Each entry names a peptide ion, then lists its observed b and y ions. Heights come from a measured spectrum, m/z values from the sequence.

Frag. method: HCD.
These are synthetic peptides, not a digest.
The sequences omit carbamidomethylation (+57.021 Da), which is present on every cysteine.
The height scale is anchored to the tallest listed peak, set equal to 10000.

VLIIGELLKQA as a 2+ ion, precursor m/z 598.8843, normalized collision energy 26
213.160|10000 "b(2)"
758.441|8701 "y(7)"
871.525|7319 "y(8)"
326.244|6763 "b(3)"
984.609|5830 "y(9)"
346.208|3074 "y(3)"
738.476|2461 "b(7)"
218.114|2047 "y(2)"
851.560|1715 "b(8)"
625.392|1486 "b(6)"
459.293|1290 "y(4)"
439.328|1133 "b(4)"
492.808|1099 "y(9)++"
701.419|857 "y(6)"
572.377|803 "y(5)"
979.655|688 "b(9)"
1097.693|687 "y(10)"
436.266|366 "y(8)++"
554.360|365 "b(10)++"
496.349|260 "b(5)"
549.350|147 "y(10)++"
1107.714|138 "b(10)"
490.331|52 "b(9)++"

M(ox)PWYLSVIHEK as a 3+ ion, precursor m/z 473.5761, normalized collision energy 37
413.214|10000 "y(3)"
526.298|5522 "y(4)"
712.399|4587 "y(6)"
431.175|3433 "b(3)"
594.238|2727 "b(4)"
276.155|2539 "y(2)"
625.367|1980 "y(5)"
245.095|1727 "b(2)"
825.483|1089 "y(7)"
263.653|892 "y(4)++"
207.111|723 "y(3)++"
147.113|656 "y(1)"
988.546|650 "y(8)"
707.322|627 "b(5)"
313.187|286 "y(5)++"
356.703|207 "y(6)++"
794.354|176 "b(6)"
1174.625|90 "y(9)"

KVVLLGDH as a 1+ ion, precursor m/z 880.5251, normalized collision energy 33
156.077|10000 "y(1)"
441.209|6748 "y(4)"
554.293|4985 "y(5)"
725.456|4429 "b(7)"
553.407|4329 "b(5)"
328.125|3611 "y(3)"
440.323|3223 "b(4)"
653.362|3147 "y(6)"
327.239|1680 "b(3)"
271.104|1475 "y(2)"
610.429|1227 "b(6)"
228.171|676 "b(2)"

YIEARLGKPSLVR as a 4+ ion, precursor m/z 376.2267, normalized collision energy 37
175.119|10000 "y(1)"
474.303|8950 "y(4)"
571.356|7534 "y(5)"
613.372|3057 "y(11)++"
548.851|2473 "y(10)++"
387.271|2090 "y(3)"
286.182|1744 "y(5)++"
274.187|1318 "y(2)"
756.473|703 "y(7)"
869.557|572 "y(8)"
513.333|387 "y(9)++"
311.184|180 "b(8)+++"
277.155|176 "b(2)"
699.451|158 "y(6)"

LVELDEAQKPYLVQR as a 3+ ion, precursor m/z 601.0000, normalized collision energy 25
794.920|10000 "y(13)++"
213.160|2220 "b(2)"
730.399|2189 "y(12)++"
844.454|1675 "y(14)++"
673.857|1377 "y(11)++"
342.202|911 "b(3)"
775.446|853 "y(6)"
455.286|804 "b(4)"
616.343|523 "y(10)++"
551.822|377 "y(9)++"
388.227|363 "y(6)++"

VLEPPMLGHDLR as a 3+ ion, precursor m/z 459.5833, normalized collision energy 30
518.274|10000 "y(9)++"
288.203|6343 "y(2)"
469.747|4729 "y(8)++"
938.488|4478 "y(8)"
597.310|3960 "y(5)"
213.160|3413 "b(2)"
710.394|2498 "y(6)"
841.435|1426 "y(7)"
540.289|788 "y(4)"
175.119|640 "y(1)"
1035.540|505 "y(9)"
403.230|487 "y(3)"
421.221|481 "y(7)++"
355.701|432 "y(6)++"
299.159|166 "y(5)++"